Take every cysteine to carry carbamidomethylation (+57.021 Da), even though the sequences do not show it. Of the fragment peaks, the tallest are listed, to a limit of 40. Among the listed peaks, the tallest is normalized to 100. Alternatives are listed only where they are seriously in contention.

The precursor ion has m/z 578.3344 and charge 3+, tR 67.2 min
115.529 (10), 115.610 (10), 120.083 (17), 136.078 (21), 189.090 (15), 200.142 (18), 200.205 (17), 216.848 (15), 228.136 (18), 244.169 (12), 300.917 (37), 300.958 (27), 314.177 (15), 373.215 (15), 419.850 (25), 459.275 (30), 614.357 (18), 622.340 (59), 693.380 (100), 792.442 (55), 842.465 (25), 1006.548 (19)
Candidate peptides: {"TSLAAGLLDVVAYNVAR": 0.99}
Formula: C77H129N21O24 | Monoisotopic mass: 1731.9519 Da | Precursor mass error: +17.0 ppm | Backbone bonds with an ion: 8 of 16 | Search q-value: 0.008 | From protein: Phenylalanine--tRNA ligase beta subunit (pheT, A0A1D2L887) | Position in protein: 556-572 | Taxon: Brochothrix thermosphacta | Precursor neutral mass: 1731.981 Da | Stretches of unproven order: T1-S2, L3-A4, A5-L7, D9-V10, N14-R17
Assigned peaks: imm. Y = 136.08 | b2 = 189.09 | int(DVV) = 314.18 | b4 = 373.22 | y4 = 459.28 | b7 = 614.36 | y5 = 622.34 | y6 = 693.38 | y7 = 792.44 | y9 = 1006.55

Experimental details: Conditions of this sample: material: bacterial cells; medium: meat simulation medium; time: exponential growth phase. Enzyme used for proteolysis: trypsin. How were the spectra acquired? On Q Exactive HF-X, using HCD.